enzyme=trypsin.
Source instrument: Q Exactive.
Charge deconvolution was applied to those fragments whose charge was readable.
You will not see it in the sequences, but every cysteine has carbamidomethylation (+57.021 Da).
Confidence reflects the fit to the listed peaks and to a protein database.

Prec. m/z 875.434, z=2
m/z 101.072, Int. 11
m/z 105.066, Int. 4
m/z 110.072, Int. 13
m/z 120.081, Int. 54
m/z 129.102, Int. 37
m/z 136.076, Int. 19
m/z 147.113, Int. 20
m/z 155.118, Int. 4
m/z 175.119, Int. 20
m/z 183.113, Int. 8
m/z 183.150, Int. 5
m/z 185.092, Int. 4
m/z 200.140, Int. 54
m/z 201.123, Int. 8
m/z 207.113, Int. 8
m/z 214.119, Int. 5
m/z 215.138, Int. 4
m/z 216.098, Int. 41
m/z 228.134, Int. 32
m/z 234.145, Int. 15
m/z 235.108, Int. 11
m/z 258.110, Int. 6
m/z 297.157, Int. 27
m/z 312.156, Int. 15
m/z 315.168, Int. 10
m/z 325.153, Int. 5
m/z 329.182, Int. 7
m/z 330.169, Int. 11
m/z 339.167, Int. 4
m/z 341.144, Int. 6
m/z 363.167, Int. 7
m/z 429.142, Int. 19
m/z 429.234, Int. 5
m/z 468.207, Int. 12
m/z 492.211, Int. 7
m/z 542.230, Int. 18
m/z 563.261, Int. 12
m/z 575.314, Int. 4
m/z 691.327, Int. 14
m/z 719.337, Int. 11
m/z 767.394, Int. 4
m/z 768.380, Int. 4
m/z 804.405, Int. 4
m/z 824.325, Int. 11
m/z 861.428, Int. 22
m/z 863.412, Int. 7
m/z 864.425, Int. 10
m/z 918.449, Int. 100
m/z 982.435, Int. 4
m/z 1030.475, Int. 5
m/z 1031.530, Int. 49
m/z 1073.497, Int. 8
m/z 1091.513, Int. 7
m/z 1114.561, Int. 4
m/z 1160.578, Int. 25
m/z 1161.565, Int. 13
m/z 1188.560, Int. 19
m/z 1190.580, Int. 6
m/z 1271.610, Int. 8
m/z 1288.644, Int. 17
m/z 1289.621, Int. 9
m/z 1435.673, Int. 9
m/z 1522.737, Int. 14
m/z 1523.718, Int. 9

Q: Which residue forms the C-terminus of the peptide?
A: Arginine (R)

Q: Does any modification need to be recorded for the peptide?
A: No, nothing to report.

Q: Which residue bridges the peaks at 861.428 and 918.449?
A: The gap is 57.021, which matches glycine (G), residue mass 57.021.

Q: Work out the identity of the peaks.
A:
175.119,y1
563.261,y4
691.327,y5
804.405,y6
861.428,y7
918.449,y8
1031.530,y9
1160.578,y10
1288.644,y11
1522.737,y13
228.134,b2
315.168,b3
719.337,b6
1271.610,y11-NH3
297.157,b3-H2O
200.140,a2
183.113,int. IS-H2O
201.123,int. IS
207.113,int. SF-CO
235.108,int. SF
258.110,int. QE
363.167,int. SFQ
492.211,int. SFQE
101.072,Q immonium
120.081,F immonium

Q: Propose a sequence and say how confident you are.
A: NISFQEIGGLQEQMR
Confidence: 99%
Other candidates: none in contention

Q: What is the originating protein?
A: Protease regulatory ATPase subunit 4 (Tb10.70.3930, Q38BP7), residues 139 to 153.

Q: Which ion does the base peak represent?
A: Ion: y8. m/z: 918.449. Corresponds to the last 8 residues (GGLQEQMR), charge 1+.